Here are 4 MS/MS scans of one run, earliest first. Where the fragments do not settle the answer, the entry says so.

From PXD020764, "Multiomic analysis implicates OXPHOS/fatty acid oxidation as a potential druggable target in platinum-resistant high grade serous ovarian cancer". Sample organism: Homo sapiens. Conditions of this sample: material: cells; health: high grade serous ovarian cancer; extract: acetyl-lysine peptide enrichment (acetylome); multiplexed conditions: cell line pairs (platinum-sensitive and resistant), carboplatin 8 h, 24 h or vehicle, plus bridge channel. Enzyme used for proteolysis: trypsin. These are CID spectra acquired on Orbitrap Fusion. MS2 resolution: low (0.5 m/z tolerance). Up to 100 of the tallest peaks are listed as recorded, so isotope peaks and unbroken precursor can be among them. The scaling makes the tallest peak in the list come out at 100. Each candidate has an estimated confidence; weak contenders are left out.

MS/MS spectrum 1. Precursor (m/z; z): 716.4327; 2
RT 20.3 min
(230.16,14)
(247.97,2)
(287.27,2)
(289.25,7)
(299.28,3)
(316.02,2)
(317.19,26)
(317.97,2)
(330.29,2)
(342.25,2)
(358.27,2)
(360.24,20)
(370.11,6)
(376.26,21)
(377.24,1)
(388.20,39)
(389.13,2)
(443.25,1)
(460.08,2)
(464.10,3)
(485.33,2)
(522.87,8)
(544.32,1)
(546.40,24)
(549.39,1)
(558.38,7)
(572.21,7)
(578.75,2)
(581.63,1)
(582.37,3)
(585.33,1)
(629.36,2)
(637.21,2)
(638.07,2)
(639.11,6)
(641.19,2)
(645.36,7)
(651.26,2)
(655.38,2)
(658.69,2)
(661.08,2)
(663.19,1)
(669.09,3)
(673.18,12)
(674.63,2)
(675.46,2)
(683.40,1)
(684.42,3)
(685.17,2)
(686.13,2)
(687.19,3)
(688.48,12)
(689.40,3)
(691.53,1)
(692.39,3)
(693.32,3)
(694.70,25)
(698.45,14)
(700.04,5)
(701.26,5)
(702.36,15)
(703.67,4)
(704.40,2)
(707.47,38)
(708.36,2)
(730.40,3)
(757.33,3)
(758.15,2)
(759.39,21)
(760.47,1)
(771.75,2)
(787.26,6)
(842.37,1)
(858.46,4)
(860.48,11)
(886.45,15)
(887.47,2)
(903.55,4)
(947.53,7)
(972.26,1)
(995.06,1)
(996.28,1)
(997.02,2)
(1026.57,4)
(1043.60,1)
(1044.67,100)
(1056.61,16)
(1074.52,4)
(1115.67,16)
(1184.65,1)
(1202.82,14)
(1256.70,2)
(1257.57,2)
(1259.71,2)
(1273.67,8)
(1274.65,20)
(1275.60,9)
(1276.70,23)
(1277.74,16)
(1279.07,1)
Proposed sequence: (+229.16)-SAPSTGGVK(+42.01)K(+229.16), high
Chemical formula: C57[13C]8H112N14[15N]2O19 | Theoretical neutral mass: 1430.8499 Da | Mass error: +0.7 ppm
Fragment ions:
a1 289.25
b1 317.19
y1-H2O 358.27
a2 360.24
b2-H2O 370.11
y1 376.26
y1 13C 377.24
b2 388.20
b2 13C 389.13
y8^2 522.87
y2 546.40
y9^2 558.38
b4 572.21
b5-H2O 655.38
y4-H2O 684.42
y4 702.36
precursor-H2O^2 707.47
b6 730.40
y5 759.39
y5 13C 760.47
b7 787.26
a8 858.46
y6 860.48
b8 886.45
b8 13C 887.47
y7 947.53
y8-H2O 1026.57
y8 1044.67
b9 1056.61
y9 1115.67

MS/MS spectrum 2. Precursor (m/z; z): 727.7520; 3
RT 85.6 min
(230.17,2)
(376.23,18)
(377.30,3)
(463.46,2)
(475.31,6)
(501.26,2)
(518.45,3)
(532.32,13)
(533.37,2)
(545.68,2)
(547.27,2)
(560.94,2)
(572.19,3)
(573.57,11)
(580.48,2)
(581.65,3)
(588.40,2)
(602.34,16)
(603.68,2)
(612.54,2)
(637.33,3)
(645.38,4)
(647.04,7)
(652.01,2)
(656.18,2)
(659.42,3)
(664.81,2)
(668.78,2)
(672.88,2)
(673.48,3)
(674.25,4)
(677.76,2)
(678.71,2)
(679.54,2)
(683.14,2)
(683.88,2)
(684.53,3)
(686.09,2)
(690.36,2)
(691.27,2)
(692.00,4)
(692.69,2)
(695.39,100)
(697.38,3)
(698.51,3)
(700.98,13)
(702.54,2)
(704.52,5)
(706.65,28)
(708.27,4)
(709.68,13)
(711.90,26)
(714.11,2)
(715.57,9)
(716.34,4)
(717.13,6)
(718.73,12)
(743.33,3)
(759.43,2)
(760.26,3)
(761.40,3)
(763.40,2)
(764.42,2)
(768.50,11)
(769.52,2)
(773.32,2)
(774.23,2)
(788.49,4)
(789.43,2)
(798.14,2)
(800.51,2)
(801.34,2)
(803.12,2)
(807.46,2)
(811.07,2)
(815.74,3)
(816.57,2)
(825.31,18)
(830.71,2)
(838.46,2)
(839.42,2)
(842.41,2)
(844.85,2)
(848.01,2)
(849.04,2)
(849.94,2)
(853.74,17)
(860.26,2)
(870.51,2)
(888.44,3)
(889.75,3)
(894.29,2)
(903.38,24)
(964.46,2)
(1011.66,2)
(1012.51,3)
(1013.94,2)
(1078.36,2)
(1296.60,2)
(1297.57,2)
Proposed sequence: (+229.16)-ATVASSTQK(+42.01)FQDLGVK(+229.16) via the M+1 peak, high
Chemical formula: C91[13C]8H164N22[15N]2O30 | Theoretical neutral mass: 2179.2254 Da
Fragment ions:
y1 376.23
y1 13C 377.30
y2 475.31
y3 532.32
y3 13C 533.37
b4 572.19
b9^2 573.57
y4 645.38
b5 659.42
y10-NH3^2 709.68
b12^2 768.50
b13^2 825.31
b14^2 853.74
y6 888.44
b15^2 903.38

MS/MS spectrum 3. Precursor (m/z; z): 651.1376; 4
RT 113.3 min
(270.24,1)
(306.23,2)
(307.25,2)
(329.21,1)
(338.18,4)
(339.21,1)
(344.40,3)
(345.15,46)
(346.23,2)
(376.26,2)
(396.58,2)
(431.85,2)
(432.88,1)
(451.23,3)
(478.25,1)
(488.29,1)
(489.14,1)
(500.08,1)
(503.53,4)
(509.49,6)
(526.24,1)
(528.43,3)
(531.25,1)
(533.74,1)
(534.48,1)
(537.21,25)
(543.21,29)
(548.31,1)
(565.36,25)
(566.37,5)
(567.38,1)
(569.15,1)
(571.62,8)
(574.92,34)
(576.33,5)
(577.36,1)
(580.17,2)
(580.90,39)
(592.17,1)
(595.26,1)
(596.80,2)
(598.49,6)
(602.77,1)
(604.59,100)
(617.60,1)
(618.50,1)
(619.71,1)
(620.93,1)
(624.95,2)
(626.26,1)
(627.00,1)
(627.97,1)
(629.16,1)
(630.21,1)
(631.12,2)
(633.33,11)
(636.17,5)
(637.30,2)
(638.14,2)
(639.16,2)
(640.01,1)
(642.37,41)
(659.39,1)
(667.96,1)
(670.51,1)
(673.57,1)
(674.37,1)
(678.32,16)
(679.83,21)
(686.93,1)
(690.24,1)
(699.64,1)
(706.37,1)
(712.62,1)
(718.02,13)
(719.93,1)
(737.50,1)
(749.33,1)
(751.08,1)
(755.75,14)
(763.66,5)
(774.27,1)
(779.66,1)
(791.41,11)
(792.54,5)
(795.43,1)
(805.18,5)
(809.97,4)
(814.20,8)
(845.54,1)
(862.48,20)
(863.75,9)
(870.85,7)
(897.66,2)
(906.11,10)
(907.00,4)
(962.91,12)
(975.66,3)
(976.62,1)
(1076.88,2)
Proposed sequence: (+229.16)-DDFSPRFVALFTLLLFLK(+229.16) via the M+1 peak, very low
Fragment ions:
b1 345.15
y1 376.26
y5^2 431.85
b5 791.41
b5 13C 792.54
y5 862.48
y6 975.66
y6 13C 976.62
y7 1076.88

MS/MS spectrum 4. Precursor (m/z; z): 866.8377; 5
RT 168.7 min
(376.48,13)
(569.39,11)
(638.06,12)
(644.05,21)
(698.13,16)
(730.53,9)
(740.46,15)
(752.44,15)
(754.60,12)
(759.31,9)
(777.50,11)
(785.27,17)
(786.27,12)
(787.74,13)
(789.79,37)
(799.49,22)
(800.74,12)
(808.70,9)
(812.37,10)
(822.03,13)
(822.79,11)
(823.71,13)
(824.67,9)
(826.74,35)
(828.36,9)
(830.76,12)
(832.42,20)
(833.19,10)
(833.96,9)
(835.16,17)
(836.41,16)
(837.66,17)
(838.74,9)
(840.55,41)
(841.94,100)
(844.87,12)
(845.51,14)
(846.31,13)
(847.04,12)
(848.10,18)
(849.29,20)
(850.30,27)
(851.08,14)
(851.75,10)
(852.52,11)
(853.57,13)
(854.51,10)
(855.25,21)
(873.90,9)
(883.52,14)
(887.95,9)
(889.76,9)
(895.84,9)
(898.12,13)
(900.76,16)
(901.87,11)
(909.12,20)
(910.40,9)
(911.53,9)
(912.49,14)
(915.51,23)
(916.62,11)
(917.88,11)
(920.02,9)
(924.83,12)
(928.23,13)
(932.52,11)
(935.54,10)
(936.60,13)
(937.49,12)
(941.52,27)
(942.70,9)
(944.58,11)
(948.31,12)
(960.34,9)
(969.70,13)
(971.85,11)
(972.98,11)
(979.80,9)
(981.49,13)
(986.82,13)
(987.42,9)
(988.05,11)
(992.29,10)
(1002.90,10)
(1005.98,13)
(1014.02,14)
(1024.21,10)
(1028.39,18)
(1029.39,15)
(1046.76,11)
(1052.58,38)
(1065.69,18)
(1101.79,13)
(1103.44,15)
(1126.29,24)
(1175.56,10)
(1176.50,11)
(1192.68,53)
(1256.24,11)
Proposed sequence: (+229.16)-NYNMYIFPVHWQFGQLDQHPIDGYLSHTELAPLR via the M+1 peak, fairly high
Chemical formula: C199[13C]4H291N50[15N]O53S | Theoretical neutral mass: 4328.1469 Da
Fragment ions:
y5 569.39
b4 752.44
y7 799.49
y15^2 841.94
b11^2 848.10
b5 915.51
b5 13C 916.62
y8 936.60
b6 1028.39
y27^3 1052.58
b7 1175.56
b18^2 1256.24